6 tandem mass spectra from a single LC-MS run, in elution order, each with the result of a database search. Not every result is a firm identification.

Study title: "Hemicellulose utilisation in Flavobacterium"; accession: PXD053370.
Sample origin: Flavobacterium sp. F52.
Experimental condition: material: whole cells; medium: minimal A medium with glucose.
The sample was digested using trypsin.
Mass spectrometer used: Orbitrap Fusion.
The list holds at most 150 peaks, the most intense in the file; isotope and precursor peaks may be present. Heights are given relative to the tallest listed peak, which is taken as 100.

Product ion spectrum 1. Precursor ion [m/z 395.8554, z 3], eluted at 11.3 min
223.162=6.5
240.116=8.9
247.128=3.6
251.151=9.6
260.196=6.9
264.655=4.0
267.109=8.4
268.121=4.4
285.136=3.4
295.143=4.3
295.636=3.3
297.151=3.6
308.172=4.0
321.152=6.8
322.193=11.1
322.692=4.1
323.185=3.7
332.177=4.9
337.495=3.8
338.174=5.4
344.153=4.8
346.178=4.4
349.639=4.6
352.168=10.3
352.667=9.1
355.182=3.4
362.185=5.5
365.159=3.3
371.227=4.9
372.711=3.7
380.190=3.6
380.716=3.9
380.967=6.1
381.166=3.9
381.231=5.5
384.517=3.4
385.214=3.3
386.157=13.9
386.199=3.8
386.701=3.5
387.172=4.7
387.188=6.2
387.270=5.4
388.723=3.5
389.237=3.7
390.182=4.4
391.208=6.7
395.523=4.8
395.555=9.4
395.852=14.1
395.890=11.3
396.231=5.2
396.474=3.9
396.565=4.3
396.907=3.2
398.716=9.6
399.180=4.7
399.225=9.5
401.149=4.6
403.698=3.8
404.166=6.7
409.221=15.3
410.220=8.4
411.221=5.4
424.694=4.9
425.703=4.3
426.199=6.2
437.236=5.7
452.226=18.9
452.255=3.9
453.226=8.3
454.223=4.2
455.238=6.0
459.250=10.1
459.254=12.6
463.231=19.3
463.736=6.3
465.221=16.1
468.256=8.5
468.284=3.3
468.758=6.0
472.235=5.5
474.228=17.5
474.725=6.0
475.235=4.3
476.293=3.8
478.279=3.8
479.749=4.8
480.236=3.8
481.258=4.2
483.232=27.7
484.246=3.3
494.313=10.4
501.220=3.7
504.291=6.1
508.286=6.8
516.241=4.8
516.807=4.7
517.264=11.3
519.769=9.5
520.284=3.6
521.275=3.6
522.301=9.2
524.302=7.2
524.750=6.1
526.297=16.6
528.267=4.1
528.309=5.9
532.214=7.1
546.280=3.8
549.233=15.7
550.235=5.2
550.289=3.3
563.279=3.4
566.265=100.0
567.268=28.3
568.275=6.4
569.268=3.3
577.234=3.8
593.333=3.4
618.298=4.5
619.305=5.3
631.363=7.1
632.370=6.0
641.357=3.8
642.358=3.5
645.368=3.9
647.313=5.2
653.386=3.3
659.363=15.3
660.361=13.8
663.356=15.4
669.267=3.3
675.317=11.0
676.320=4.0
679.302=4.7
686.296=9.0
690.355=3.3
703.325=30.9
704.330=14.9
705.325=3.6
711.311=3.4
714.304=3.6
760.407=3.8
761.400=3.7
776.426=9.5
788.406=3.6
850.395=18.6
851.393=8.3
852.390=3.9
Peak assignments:
y_3 +NYR: 452.226
y_4 +N: 566.265
y_5 +H: 703.325
y_5^2: 352.168
y_6 +F: 850.395
y_6^2: 425.703
y_7^2 +P: 474.228
y_8^2 +T: 524.750
b_4: 483.232
b_7^2 +HNN: 424.694
y_2-17: 321.152
y_4-17: 549.233
y_5-17: 686.296
y_8-17^2: 516.241
b_4-18: 465.221
a_3: 308.172
a_4: 455.238
parent-17^3: 390.182
internal TPF: 346.178
internal FHN: 399.180
y_5^2 isotope: 352.667
y_3 isotope: 453.226
y_7^2 isotope: 474.725
y_4-17 isotope: 550.235
y_4 isotope: 567.268
y_4 2nd isotope: 568.275
y_5 isotope: 704.330
y_6 isotope: 851.393
y_6 2nd isotope: 852.390
Putative IDs:
  HTPFHNNYR - high
Chemical formula: C53H72N18O14
Matched intensity: 36%
Measured neutral mass: 1184.544 Da

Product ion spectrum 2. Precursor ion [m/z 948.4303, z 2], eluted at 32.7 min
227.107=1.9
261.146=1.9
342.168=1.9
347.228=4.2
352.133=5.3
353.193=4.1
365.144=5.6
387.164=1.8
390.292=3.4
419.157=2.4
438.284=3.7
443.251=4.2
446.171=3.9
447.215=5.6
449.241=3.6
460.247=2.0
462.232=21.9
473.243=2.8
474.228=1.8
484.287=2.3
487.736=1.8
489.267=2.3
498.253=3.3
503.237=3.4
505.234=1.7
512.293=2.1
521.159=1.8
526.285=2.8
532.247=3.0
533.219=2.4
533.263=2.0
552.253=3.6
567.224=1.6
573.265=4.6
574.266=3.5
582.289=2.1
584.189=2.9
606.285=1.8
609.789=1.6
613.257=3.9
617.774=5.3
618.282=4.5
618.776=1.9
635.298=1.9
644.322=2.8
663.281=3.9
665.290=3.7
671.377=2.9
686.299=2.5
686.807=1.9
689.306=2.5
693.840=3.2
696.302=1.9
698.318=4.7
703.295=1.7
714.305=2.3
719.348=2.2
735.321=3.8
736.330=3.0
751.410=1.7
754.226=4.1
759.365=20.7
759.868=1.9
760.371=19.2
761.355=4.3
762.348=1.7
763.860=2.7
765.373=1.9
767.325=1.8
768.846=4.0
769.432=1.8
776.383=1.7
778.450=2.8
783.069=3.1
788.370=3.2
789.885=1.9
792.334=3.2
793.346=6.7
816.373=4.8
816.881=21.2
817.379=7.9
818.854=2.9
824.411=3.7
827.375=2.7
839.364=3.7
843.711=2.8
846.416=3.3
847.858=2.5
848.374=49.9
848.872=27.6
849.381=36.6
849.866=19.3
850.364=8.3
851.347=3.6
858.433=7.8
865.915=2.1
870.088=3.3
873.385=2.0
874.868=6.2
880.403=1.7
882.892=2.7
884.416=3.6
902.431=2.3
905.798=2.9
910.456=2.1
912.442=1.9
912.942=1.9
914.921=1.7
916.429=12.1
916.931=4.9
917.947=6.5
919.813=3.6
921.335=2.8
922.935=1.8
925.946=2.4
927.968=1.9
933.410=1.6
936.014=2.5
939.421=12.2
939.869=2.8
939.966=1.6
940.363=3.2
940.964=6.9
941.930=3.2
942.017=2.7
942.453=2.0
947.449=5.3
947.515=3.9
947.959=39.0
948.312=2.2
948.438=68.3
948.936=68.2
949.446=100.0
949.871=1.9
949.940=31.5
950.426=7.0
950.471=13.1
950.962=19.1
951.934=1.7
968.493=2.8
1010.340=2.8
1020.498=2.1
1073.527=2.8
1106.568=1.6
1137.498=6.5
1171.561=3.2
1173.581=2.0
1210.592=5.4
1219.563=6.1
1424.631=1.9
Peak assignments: no assignments
Putative IDs: unknown
Measured neutral mass: 1894.846 Da

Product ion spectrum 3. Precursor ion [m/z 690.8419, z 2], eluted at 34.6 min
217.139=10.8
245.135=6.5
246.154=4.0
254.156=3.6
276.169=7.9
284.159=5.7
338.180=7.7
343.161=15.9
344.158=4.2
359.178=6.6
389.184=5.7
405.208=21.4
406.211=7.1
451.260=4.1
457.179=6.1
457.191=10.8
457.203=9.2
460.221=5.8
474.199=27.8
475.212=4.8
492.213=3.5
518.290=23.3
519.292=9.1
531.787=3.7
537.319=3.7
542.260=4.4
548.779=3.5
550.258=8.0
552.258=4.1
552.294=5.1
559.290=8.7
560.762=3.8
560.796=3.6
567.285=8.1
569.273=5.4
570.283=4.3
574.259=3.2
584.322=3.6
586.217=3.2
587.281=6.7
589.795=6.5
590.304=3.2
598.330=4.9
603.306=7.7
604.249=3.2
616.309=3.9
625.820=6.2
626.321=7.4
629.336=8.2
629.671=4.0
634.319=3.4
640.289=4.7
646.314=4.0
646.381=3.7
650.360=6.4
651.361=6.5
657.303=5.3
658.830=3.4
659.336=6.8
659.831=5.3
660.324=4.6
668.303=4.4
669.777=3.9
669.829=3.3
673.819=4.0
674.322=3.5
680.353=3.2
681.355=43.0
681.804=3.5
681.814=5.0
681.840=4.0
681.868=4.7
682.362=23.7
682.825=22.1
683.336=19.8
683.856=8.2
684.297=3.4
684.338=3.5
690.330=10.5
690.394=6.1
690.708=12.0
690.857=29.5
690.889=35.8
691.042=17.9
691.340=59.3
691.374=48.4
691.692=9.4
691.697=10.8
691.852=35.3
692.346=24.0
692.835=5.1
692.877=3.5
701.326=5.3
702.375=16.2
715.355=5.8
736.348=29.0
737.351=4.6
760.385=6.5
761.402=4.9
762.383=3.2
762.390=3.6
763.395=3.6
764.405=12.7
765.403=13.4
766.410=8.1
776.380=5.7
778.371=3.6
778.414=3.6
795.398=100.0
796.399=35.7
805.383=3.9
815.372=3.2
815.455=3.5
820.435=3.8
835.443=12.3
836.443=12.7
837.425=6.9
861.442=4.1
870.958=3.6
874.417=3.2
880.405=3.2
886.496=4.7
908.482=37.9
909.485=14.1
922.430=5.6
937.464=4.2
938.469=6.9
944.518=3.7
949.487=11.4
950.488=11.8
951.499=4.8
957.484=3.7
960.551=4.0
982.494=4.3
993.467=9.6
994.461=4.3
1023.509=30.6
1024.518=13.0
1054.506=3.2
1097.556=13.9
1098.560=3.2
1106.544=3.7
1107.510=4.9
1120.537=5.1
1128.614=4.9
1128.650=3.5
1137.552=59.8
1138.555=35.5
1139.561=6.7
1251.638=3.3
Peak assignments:
y_3 +TER: 405.208
y_4 +I: 518.290
y_5 +K: 646.381
y_6 +D: 761.402
y_7 +F: 908.482
y_10 +PVM[+15.9949]: 1251.638
y_10^2: 626.321
y_9-17: 1137.552
y_9-17^2: 569.273
parent-18^2: 681.840
y_3 isotope: 406.211
y_4 isotope: 519.292
y_7 isotope: 909.485
y_9-17 isotope: 1138.555
y_9-17 2nd isotope: 1139.561
Putative IDs:
  EPVM[+15.9949]FDKITER - moderate
Measured neutral mass: 1379.669 Da
Another precursor seems to contribute: MLNDLNYLETR/2 at m/z 691.34, with b_4 474.199, b_5 587.281, y_5 681.355, b_6 701.326, y_6 795.398, y_8 1023.509

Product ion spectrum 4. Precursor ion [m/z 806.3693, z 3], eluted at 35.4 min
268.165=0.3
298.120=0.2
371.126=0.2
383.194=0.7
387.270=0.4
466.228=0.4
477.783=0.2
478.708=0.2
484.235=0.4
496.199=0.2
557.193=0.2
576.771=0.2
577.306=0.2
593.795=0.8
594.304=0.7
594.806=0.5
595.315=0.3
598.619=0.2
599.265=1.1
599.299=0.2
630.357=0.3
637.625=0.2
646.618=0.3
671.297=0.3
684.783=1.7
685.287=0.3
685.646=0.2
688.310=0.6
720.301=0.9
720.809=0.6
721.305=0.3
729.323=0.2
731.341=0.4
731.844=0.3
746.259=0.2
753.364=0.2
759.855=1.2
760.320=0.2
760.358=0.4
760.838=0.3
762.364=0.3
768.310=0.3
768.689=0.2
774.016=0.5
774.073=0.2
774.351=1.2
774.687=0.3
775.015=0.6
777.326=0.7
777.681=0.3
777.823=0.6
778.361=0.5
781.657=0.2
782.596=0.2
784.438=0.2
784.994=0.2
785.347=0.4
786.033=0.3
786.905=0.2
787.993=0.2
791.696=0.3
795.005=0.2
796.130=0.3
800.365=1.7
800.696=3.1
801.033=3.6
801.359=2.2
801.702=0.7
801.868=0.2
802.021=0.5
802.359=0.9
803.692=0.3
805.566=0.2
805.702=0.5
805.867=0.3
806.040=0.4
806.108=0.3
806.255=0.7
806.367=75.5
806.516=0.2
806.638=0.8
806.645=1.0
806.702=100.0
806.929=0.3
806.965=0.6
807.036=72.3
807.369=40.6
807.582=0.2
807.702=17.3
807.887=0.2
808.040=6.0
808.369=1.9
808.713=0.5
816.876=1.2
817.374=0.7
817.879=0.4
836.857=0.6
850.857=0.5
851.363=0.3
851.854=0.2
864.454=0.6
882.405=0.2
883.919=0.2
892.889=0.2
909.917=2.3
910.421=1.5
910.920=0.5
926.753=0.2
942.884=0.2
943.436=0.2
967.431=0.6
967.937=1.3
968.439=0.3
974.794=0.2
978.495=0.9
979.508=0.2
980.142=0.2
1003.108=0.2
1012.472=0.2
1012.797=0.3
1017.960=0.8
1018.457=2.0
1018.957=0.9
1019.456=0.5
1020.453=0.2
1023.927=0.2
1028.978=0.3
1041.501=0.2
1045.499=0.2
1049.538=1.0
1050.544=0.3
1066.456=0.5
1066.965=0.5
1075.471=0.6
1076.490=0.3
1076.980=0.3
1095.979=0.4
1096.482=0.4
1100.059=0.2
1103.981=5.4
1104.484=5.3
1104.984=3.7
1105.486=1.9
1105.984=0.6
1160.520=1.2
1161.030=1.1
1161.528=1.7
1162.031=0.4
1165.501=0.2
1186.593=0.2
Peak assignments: no assignments
Putative IDs: unknown
Measured neutral mass: 2416.086 Da

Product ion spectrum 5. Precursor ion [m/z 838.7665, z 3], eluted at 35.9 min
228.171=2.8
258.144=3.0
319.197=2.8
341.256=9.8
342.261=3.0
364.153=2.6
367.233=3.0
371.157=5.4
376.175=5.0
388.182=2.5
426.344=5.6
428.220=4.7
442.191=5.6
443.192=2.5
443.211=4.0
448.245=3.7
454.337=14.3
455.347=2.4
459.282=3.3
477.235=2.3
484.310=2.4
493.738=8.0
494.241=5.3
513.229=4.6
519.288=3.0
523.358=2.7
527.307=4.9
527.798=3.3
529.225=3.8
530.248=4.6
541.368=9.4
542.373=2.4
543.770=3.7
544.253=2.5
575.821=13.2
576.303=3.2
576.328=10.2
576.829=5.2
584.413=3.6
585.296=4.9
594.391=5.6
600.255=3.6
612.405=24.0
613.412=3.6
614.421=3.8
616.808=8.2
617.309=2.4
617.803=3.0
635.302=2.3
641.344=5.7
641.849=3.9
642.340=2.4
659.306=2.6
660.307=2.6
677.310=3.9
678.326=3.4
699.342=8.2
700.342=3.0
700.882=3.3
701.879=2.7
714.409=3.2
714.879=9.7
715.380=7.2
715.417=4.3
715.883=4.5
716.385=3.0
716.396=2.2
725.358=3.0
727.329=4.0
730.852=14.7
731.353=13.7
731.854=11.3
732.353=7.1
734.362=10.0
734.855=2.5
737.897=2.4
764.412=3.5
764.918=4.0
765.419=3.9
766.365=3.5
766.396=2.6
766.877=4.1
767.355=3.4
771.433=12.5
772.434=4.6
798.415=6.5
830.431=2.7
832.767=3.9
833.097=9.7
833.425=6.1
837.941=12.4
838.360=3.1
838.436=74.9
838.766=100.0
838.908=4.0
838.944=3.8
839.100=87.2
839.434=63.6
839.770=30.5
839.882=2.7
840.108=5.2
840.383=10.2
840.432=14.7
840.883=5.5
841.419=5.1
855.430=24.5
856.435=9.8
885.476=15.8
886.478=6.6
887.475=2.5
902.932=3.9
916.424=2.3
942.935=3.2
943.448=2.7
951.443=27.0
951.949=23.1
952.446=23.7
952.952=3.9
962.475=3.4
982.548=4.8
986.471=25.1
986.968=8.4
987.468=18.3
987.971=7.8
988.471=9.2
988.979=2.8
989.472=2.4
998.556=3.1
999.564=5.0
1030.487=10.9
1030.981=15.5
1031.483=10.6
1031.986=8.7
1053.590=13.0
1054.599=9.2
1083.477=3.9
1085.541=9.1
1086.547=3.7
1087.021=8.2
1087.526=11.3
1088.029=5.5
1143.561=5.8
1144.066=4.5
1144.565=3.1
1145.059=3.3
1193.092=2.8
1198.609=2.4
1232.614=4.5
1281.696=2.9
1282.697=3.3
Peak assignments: no assignments
Putative IDs: no peptide assigned
Measured neutral mass: 2513.278 Da
Seems to contain ions of: KVIISAPSADAPMFVMGVNHETAK/3 at m/z 838.43, with b_2 228.171, y_3 319.197, b_3 341.256, b_4 454.337, b_5 541.368, y_5 585.296, b_6 612.405, y_6 699.342, y_7 798.415, y_8 855.430, y_9 986.471, b_11 1053.590, y_10 1085.541, y_11 1232.614

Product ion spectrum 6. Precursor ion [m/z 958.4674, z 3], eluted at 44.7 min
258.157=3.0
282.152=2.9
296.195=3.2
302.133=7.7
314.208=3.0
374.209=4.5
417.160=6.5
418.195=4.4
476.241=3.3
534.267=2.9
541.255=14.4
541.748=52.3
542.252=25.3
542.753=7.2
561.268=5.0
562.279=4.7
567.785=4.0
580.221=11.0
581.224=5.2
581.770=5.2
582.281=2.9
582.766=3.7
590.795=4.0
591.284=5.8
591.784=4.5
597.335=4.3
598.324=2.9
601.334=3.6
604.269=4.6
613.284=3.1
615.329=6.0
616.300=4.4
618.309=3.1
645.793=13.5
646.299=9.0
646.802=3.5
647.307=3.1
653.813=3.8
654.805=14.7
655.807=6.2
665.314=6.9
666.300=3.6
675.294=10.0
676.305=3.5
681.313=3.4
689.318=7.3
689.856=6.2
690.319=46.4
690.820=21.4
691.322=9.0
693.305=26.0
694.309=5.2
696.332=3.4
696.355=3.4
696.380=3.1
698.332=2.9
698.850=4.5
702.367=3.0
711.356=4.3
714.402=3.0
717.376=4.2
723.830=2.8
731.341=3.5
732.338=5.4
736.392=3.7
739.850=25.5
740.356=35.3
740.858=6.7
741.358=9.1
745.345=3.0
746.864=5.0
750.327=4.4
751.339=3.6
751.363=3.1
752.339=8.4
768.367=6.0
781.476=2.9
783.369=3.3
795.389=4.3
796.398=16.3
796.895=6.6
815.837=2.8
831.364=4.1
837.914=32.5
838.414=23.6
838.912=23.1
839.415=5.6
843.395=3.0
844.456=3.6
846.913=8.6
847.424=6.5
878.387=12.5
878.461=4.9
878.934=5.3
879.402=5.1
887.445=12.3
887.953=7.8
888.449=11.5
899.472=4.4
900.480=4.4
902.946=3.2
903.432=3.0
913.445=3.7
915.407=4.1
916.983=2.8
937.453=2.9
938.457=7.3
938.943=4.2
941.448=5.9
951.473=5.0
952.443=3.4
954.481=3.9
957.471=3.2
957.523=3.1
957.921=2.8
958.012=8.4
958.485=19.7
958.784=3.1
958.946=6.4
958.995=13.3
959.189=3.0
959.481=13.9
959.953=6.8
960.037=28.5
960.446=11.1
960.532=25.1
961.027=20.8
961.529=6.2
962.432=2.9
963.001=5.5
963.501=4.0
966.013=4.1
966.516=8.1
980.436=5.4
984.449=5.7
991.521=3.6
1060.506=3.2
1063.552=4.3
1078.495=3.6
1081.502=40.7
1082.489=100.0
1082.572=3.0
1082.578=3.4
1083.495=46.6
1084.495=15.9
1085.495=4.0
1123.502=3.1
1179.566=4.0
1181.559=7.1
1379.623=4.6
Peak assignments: no assignments
Putative IDs: no peptide assigned
Measured neutral mass: 2872.380 Da
Seems to contain ions of: TAEDYLGQTVTEAVITVPAYFNDAQR/3 at m/z 958.14, with b_3 302.133, b_4 417.160, b_5 580.221, b_6 693.305, b_7 750.327, b_8 878.387, y_8 984.449, y_9 1081.502, b_13 1379.623